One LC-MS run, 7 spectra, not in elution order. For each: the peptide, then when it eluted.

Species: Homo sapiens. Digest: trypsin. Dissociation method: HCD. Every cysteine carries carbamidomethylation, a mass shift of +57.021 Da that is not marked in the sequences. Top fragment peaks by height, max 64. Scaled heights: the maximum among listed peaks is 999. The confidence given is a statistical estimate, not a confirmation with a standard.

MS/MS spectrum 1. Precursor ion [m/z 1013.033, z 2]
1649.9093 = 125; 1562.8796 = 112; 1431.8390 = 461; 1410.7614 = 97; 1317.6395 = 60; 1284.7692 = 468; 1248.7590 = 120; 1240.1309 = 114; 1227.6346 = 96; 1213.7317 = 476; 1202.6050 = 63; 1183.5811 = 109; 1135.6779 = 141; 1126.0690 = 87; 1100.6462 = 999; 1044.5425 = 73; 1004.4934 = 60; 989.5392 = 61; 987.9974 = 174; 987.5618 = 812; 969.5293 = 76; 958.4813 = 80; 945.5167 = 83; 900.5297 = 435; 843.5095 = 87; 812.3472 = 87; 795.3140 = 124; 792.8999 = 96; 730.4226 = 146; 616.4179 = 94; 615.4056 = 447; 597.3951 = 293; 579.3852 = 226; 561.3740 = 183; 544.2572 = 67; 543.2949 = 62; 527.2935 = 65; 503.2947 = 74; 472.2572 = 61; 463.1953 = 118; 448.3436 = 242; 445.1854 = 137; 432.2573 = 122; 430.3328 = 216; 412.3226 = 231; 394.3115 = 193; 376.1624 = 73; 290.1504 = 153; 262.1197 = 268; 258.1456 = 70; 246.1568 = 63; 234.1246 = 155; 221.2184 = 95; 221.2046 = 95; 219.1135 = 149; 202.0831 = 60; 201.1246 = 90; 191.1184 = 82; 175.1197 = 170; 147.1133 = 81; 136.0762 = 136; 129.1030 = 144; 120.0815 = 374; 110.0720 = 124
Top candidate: NFNSMFAIISGLNLASVAR (confident, 99%)
Interpreted peaks: 120.0815 is Imm-F, 175.1197 is y1, 191.1184 is FA-28 internal, 201.1246 is IS internal, 202.0831 is NS internal, 219.1135 is FA internal, 234.1246 is a2, 246.1568 is y2, 258.1456 is ISG internal, 262.1197 is b2, 376.1624 is b3, 432.2573 is y4, 445.1854 is b4-18, 463.1953 is b4, 503.2947 is y5, 730.4226 is y7, 795.3140 is b7-17, 812.3472 is b7, 843.5095 is y8, 900.5297 is y9, 987.5618 is y10, 1100.6462 is y11, 1213.7317 is y12, 1284.7692 is y13, 1431.8390 is y14, 1562.8796 is y15, 1649.9093 is y16
Retention time: 107.2 min

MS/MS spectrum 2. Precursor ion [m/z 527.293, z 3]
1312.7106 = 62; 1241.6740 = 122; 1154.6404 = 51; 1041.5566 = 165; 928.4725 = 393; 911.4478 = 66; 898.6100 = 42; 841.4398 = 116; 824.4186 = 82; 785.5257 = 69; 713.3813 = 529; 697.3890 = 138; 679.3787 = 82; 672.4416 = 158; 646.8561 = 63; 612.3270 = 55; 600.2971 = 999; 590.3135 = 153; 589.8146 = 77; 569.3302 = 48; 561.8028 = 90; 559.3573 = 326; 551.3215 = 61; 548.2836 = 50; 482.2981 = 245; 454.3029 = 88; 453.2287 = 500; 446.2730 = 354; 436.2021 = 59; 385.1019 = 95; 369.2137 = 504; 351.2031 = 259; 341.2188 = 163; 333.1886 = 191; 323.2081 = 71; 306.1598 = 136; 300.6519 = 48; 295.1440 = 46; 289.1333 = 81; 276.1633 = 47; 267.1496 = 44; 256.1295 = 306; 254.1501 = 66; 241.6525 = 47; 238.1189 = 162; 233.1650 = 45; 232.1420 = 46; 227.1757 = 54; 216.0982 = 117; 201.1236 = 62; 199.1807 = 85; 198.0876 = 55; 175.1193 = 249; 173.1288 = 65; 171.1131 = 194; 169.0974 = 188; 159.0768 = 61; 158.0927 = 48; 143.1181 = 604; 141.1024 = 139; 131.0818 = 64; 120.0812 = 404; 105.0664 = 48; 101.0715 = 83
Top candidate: AVPASLISQLFFMR (confident, 99%)
Interpreted peaks: 101.0715 is Imm-Q, 120.0812 is Imm-F, 131.0818 is AS-28 internal, 141.1024 is PA-28 internal, 143.1181 is a2, 158.0927 is y1-17, 159.0768 is AS internal, 169.0974 is PA internal, 171.1131 is b2, 173.1288 is SL-28 internal, 175.1193 is y1, 198.0876 is SQ-18 internal, 199.1807 is LI-28 internal, 201.1236 is SL internal, 216.0982 is SQ internal, 227.1757 is LI internal, 238.1189 is PAS-18 internal, 256.1295 is PAS internal, 267.1496 is FF-28 internal, 289.1333 is y2-17, 295.1440 is FF internal, 300.6519 is y4^2, 306.1598 is y2, 369.2137 is PASL internal, 436.2021 is y3-17, 453.2287 is y3, 482.2981 is PASLI internal, 569.3302 is PASLIS internal, 600.2971 is y4, 713.3813 is y5, 824.4186 is y6-17, 841.4398 is y6, 911.4478 is y7-17, 928.4725 is y7, 1041.5566 is y8, 1154.6404 is y9, 1241.6740 is y10, 1312.7106 is y11
Retention time: 106.9 min

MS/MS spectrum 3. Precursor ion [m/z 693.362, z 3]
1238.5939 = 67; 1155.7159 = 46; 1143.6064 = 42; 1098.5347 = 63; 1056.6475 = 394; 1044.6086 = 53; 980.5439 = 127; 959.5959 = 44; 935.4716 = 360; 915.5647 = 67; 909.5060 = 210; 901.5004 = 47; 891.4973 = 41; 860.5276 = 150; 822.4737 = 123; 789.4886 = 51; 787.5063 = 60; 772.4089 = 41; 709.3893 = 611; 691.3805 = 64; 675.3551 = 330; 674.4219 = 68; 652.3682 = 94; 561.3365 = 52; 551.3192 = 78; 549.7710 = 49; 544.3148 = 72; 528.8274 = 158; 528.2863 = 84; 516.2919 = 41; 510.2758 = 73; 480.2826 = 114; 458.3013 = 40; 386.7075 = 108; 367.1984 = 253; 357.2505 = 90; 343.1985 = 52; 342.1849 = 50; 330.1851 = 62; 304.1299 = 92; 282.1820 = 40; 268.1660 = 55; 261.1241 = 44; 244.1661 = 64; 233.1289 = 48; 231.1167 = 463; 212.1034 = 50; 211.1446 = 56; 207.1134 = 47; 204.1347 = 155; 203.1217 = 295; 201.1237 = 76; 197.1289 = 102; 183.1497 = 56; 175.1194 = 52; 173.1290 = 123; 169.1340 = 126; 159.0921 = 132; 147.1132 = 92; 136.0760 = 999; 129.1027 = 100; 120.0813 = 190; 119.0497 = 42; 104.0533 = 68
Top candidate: MPLSVFPYYASLGTALYGK (confident, 99%)
Interpreted peaks: 104.0533 is Imm-M, 120.0813 is Imm-F, 129.1027 is y1-18, 136.0760 is Imm-Y, 147.1132 is y1, 173.1290 is LS-28 internal, 183.1497 is PL-28 internal, 201.1237 is LS internal, 204.1347 is y2, 211.1446 is PL internal, 233.1289 is PY-28 internal, 261.1241 is PY internal, 342.1849 is b3, 343.1985 is LGTA internal, 367.1984 is y3, 480.2826 is y4, 510.2758 is b5-18, 528.2863 is b5, 544.3148 is PLSVF internal, 551.3192 is y5, 652.3682 is y6, 675.3551 is b6, 691.3805 is y7-18, 709.3893 is y7, 772.4089 is b7, 822.4737 is y8, 891.4973 is y9-18, 909.5060 is y9, 935.4716 is b8, 980.5439 is y10, 1098.5347 is b9, 1143.6064 is y11, 1238.5939 is b11-18
Retention time: 103.1 min

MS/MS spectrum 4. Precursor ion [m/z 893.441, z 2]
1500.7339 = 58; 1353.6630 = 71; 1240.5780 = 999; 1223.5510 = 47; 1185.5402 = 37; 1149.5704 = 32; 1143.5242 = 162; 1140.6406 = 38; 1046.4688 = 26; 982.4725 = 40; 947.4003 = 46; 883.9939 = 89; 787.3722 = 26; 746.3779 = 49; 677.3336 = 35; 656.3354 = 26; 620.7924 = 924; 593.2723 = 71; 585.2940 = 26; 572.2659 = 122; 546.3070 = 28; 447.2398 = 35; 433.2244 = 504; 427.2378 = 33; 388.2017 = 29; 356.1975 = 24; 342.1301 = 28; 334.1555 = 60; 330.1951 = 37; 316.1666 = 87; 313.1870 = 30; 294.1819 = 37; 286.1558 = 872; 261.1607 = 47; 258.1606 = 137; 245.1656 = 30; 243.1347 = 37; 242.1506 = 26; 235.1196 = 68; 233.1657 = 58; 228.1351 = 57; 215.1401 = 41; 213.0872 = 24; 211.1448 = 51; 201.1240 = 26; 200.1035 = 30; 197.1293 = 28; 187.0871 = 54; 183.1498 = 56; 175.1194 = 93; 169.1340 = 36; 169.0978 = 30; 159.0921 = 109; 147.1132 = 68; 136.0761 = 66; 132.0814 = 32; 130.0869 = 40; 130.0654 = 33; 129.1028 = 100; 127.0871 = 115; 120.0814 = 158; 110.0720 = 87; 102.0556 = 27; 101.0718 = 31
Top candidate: VWFLPPVCMAHCIR (confident, 99%)
Interpreted peaks: 110.0720 is Imm-H, 120.0814 is Imm-F, 159.0921 is Imm-W, 169.1340 is PV-28 internal, 175.1194 is y1, 183.1498 is LP-28 internal, 197.1293 is PV internal, 211.1448 is LP internal, 233.1657 is FL-28 internal, 258.1606 is a2, 261.1607 is FL internal, 286.1558 is b2, 294.1819 is PPV internal, 334.1555 is WF internal, 433.2244 is b3, 447.2398 is WFL internal, 546.3070 is b4, 572.2659 is y9^2, 585.2940 is y4, 620.7924 is y10^2, 656.3354 is y5, 677.3336 is y11^2, 787.3722 is y6, 947.4003 is y7, 1046.4688 is y8, 1143.5242 is y9, 1223.5510 is y10-17, 1240.5780 is y10, 1353.6630 is y11, 1500.7339 is y12
Retention time: 88.9 min

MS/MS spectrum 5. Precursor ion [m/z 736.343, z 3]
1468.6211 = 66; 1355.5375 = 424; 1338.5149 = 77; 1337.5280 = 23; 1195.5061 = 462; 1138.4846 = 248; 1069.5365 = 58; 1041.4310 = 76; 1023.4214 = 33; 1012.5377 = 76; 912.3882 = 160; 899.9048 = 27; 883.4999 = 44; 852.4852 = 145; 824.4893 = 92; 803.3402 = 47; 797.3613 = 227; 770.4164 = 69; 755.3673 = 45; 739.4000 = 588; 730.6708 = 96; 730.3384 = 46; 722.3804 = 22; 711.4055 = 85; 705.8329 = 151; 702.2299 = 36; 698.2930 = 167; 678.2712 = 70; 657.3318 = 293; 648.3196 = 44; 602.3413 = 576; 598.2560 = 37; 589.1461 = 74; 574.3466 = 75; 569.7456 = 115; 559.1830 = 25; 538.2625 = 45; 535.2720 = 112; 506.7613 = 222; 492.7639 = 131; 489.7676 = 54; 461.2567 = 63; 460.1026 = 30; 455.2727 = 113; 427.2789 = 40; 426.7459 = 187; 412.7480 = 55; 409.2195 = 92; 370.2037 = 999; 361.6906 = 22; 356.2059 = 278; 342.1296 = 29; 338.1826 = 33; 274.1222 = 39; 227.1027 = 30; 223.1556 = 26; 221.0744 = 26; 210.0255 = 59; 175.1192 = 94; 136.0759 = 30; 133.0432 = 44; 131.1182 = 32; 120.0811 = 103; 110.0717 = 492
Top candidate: RAQVFHICGPEDVCEAYR (confident, 99%)
Interpreted peaks: 110.0717 is Imm-H, 120.0811 is Imm-F, 133.0432 is Imm-C(cam), 136.0759 is Imm-Y, 175.1192 is y1, 227.1027 is PE internal, 274.1222 is IC internal, 338.1826 is y2, 342.1296 is PED internal, 356.2059 is b3, 361.6906 is b6-17^2, 370.2037 is b6^2, 409.2195 is y3, 426.7459 is b7^2, 427.2789 is a4, 455.2727 is b4, 506.7613 is b8^2, 535.2720 is b9^2, 538.2625 is y4, 569.7456 is y9^2, 574.3466 is a5, 598.2560 is y10^2, 602.3413 is b5, 648.3196 is b11^2, 678.2712 is y11^2, 698.2930 is y5, 705.8329 is b12^2, 711.4055 is a6, 722.3804 is b6-17, 730.3384 is prec-18^3, 730.6708 is prec-17^3, 739.4000 is b6, 755.3673 is b13^2, 797.3613 is y6, 803.3402 is y13^2, 824.4893 is a7, 852.4852 is b7, 899.9048 is b15^2, 912.3882 is y7, 1023.4214 is y8-18, 1041.4310 is y8, 1069.5365 is b9, 1138.4846 is y9, 1195.5061 is y10, 1337.5280 is y11-18, 1338.5149 is y11-17, 1355.5375 is y11, 1468.6211 is y12
Retention time: 55.2 min

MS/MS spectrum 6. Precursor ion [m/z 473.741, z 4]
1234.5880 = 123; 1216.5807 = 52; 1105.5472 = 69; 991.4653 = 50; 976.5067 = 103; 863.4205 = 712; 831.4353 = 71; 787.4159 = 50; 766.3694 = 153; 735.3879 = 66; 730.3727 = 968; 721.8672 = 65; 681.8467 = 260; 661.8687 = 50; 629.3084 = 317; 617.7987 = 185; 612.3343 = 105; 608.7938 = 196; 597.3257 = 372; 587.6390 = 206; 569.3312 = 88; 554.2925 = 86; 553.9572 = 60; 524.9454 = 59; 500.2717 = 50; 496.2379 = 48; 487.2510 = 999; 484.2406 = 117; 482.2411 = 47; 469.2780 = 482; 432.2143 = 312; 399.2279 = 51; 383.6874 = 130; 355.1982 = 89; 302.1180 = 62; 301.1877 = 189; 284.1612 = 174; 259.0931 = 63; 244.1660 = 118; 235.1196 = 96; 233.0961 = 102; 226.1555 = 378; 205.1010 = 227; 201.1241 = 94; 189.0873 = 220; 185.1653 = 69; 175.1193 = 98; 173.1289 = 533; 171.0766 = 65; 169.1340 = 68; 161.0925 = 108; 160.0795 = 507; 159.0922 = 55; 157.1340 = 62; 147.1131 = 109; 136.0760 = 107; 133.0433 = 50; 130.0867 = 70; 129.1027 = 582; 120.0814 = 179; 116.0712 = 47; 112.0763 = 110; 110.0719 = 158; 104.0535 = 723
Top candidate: MTSIPKEELPHCPAGPK (confident, 99%)
Interpreted peaks: 104.0535 is Imm-M, 110.0719 is Imm-H, 129.1027 is y1-18, 130.0867 is y1-17, 133.0433 is Imm-C(cam), 147.1131 is y1, 161.0925 is TS-28 internal, 171.0766 is TS-18 internal, 173.1289 is SI-28 internal, 189.0873 is TS internal, 201.1241 is SI internal, 205.1010 is a2, 226.1555 is y2-18, 233.0961 is b2, 235.1196 is PH internal, 244.1660 is y2, 259.0931 is EE internal, 284.1612 is y3-17, 301.1877 is y3, 302.1180 is b3-18, 355.1982 is y4-17, 383.6874 is y7^2, 399.2279 is TSIP internal, 432.2143 is y8^2, 469.2780 is y5, 484.2406 is PKEE internal, 487.2510 is y13^3, 500.2717 is KEEL internal, 524.9454 is y14^3, 553.9572 is y15^3, 554.2925 is y15^3 13C, 587.6390 is y16^3, 597.3257 is PKEEL internal, 608.7938 is y11-18^2, 617.7987 is y11^2, 629.3084 is y6, 681.8467 is y12^2, 730.3727 is y13^2, 766.3694 is y7, 863.4205 is y8, 976.5067 is y9, 1105.5472 is y10, 1216.5807 is y11-18, 1234.5880 is y11
Retention time: 40.5 min

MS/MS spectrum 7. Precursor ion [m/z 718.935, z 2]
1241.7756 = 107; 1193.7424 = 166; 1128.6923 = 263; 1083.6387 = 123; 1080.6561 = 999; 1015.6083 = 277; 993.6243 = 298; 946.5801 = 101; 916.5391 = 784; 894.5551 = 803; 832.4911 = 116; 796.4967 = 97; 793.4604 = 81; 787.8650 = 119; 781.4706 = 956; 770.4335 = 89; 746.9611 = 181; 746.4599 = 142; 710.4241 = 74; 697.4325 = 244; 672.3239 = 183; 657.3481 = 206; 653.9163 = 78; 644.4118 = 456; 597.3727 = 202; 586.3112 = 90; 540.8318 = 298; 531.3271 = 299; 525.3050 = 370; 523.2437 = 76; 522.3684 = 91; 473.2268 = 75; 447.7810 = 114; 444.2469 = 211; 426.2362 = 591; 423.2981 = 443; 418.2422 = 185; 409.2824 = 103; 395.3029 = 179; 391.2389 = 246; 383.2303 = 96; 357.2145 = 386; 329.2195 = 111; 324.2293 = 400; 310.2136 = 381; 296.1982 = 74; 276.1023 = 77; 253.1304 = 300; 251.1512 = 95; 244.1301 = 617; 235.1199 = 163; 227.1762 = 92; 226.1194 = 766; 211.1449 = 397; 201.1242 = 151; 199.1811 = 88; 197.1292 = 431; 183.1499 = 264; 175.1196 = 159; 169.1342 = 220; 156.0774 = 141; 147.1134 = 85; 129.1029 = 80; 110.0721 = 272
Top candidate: (carb)-SLISVIHLITAAR (confident, 99%)
Interpreted peaks: 110.0721 is Imm-H, 175.1196 is y1, 199.1811 is LI-28 internal, 201.1242 is IS internal, 226.1194 is b2-18, 227.1762 is LI internal, 244.1301 is b2, 251.1512 is IH internal, 329.2195 is a3, 357.2145 is b3, 391.2389 is y7^2, 418.2422 is y4, 426.2362 is b4-18, 444.2469 is b4, 447.7810 is y8^2, 525.3050 is b5-18, 531.3271 is y5, 540.8318 is y10^2, 597.3727 is y11^2, 644.4118 is y6, 653.9163 is y12^2, 710.4241 is prec-17^2, 781.4706 is y7, 793.4604 is b7, 894.5551 is y8, 993.6243 is y9, 1080.6561 is y10, 1193.7424 is y11
Likely co-fragmented peptide: VPIIVPIMMLAIK/2 at m/z 719.45, with 147.1134 is y1, 197.1292 is b2, 310.2136 is b3, 423.2981 is b4, 522.3684 is b5, 916.5391 is y8, 1015.6083 is y9, 1128.6923 is y10, 1241.7756 is y11
Retention time: 107.8 min